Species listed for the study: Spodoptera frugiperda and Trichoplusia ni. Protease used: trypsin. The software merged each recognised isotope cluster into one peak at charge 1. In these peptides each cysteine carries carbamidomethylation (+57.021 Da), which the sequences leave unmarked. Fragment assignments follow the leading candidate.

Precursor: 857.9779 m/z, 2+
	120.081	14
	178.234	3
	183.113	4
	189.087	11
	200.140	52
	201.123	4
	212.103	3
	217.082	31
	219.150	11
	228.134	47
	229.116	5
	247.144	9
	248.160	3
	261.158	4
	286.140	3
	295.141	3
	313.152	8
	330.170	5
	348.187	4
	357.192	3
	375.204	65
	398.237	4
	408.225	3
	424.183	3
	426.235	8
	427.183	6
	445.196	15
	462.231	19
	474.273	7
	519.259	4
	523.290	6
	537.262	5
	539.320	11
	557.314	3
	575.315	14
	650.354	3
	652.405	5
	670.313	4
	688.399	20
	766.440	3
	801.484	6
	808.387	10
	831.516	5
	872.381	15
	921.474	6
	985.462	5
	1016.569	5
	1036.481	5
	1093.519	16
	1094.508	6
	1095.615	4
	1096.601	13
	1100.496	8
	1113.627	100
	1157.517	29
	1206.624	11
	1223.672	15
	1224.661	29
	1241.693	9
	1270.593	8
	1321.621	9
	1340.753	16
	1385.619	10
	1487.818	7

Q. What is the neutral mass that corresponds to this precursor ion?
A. 1713.941 Da [(m/z − 1.00728) × 2].

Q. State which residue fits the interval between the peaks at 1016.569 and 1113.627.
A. The interval measures 97.058 and matches proline (P), residue mass 97.053.

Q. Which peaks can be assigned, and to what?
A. y10 at 1113.627, b3 at 375.204, a2 at 200.140, b2 at 228.134, y11-NH3 at 1224.661, y6 at 688.399, y4 at 462.231, y12 at 1340.753, y11-H2O at 1223.672, y5 at 575.315, imm. F at 120.081, y10-NH3 at 1096.601, FV-CO internal at 219.150, PNTIL internal at 539.320, y11 at 1241.693, FV internal at 247.144, PNT internal at 313.152, PNTI internal at 426.235, y13 at 1487.818, b4 at 474.273, y7 at 801.484, PNTILI internal at 652.405, y9 at 1016.569, y10-H2O at 1095.615, y2 at 261.158, y3 at 348.187, PNT-H2O internal at 295.141, b3-H2O at 357.192, y10 2+ at 557.314, PN internal at 212.103

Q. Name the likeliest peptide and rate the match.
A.
- NIFVQPNTILINSNK: very high, 99%

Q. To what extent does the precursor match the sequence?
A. Calc. m/z 857.9780, error -0.1 ppm.

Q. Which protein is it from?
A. Dipeptidyl peptidase 3 (LOC113495042, A0A7E5VMK3, Trichoplusia ni), residues 704 to 718.

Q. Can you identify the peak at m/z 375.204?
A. The signal at m/z 375.204 corresponds to b3, namely the first 3 residues (NIF), charge 1+.

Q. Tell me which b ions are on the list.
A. b2, b3 and b4.